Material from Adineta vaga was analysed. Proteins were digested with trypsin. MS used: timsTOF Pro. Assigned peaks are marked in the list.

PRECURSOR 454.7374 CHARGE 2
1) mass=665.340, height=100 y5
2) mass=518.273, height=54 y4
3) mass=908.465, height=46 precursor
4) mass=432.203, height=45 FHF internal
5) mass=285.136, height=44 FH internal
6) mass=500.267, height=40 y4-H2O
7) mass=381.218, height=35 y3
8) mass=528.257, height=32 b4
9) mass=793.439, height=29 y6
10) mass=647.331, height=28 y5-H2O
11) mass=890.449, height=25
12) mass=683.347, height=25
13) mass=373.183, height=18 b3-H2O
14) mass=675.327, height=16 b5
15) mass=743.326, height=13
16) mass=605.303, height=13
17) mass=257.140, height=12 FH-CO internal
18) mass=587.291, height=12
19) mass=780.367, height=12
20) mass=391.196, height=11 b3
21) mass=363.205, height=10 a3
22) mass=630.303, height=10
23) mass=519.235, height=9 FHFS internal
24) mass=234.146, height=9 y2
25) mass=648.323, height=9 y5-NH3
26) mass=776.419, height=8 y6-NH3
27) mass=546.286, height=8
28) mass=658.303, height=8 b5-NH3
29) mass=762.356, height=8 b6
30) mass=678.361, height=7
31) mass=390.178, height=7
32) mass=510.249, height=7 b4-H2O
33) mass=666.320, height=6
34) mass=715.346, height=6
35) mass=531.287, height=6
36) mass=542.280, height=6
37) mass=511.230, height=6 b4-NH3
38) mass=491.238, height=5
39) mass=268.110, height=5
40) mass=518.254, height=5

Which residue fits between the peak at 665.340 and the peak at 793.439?
The step is 128.099; lysine (K) has residue mass 128.095 and matches it.

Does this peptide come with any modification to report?
None.

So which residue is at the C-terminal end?
K, lysine.

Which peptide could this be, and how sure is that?
1. DKFHFSK | confident, 99%